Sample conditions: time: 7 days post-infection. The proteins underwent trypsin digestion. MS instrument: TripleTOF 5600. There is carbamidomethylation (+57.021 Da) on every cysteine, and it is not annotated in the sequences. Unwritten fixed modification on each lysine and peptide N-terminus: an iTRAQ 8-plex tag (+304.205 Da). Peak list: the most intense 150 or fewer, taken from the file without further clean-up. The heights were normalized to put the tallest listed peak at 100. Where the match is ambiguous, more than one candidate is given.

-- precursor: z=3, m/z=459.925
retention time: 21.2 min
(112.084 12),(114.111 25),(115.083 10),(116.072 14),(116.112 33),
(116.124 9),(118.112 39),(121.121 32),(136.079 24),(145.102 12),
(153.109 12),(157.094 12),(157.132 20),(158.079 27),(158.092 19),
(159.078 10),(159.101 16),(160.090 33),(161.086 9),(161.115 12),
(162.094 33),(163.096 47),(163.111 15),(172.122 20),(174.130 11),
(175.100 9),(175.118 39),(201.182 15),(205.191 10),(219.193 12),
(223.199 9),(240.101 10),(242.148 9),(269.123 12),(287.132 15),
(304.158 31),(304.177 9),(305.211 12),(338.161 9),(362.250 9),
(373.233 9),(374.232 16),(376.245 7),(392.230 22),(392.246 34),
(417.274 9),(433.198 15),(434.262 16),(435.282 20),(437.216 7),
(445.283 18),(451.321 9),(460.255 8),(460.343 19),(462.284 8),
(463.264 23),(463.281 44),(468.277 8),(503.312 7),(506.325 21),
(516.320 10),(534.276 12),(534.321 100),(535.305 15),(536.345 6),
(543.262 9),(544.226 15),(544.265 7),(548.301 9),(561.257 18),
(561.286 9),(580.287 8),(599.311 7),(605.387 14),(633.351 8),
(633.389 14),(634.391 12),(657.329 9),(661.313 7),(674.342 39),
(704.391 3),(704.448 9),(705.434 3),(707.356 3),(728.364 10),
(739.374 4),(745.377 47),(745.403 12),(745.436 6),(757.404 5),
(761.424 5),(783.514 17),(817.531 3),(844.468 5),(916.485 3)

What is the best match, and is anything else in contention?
{"SAAVALQEER": 0.99}

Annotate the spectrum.
reporter 114.111, reporter 116.112, reporter 118.112, reporter 121.121, y1-NH3 158.092, y1 175.118, int AAV 242.148, y2-NH3 287.132, y2 304.158, intact tag 305.211, b1 392.246, y3 433.198, a2 435.282, b2 463.281, a3 506.325, b3 534.321, y4-H2O 543.262, y4-NH3 544.226, y4 561.257, a4 605.387, b4 633.389, y5-NH3 657.329, y5 674.342, y6-NH3 728.364, y6 745.377, y7 844.468